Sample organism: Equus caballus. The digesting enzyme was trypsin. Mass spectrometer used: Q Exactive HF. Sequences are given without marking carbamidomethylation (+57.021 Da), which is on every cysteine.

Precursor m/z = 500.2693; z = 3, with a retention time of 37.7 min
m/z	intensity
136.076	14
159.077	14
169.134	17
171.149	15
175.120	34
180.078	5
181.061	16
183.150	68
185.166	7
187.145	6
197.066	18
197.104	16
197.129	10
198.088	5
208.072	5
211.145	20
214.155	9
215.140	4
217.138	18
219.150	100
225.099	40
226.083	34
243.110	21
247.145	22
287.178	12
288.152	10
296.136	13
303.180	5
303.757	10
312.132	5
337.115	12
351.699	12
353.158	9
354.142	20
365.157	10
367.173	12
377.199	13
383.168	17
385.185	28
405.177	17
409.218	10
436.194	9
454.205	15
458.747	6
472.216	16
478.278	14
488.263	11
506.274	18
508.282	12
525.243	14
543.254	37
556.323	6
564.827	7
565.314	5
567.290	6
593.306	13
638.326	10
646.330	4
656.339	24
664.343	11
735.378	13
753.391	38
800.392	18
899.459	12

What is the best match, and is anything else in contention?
{"QNQIVVDELRER": "very likely"}

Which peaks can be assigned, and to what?
175.12 (y1) | 225.10 (b2-H2O) | 226.08 (b2-NH3) | 243.11 (b2) | 287.18 (y4^2+) | 351.70 (y5^2+) | 353.16 (b3-H2O) | 354.14 (b3-NH3) | 409.22 (y6^2+) | 458.75 (y7^2+) | 508.28 (y8^2+) | 556.32 (y4-NH3) | 564.83 (y9^2+) | 565.31 (b5-H2O) | 800.39 (y6-NH3) | 899.46 (y7-NH3)

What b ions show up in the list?
b2.

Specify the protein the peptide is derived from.
Myeloperoxidase (MPO, F7BZ88), residues 534 to 545.

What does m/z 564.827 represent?
The m/z 564.827 peak is y9^2+, meaning the last 9 residues (IVVDELRER), charge 2+.